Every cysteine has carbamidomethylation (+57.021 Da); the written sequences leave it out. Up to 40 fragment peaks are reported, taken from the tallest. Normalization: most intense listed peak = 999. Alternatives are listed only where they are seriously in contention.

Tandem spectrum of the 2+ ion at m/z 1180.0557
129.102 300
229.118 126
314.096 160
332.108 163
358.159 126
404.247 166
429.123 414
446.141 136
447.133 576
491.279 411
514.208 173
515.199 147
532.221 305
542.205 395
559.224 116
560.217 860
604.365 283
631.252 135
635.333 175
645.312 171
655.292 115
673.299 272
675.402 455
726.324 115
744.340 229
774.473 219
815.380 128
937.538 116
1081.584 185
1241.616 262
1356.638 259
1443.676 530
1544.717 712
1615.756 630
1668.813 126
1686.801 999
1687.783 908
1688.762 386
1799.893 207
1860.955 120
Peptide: N[Deamidated]SEDLIAATSDCGSYVALSSAVK 98%
Matched intensity: 79%
Bond coverage: 16 of 22
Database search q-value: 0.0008
Peaks accounted for:
1686.80 → y17
560.22 → b5
1544.72 → y15
1615.76 → y16
447.13 → b4
1443.68 → y14
675.40 → y7
429.12 → b4-H2O
491.28 → y5
542.21 → b5-H2O
532.22 → a5
129.10 → y1-H2O
604.37 → y6
673.30 → b6
1241.62 → y12
1356.64 → y13
744.34 → b7
774.47 → y8
1799.89 → y18
1081.58 → y11
404.25 → y4
332.11 → b3
314.10 → b3-H2O
815.38 → b8
229.12 → int DL
358.16 → int EDL
937.54 → y9
655.29 → b6-H2O
726.32 → b7-H2O

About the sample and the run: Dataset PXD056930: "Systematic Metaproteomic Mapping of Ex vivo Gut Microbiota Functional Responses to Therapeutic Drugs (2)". Experimental condition: organism: human gut metagenome; material: feces (ex vivo cultured gut microbiota). Protease: trypsin. Spectra from Orbitrap Exploris 480, fragmentation method HCD.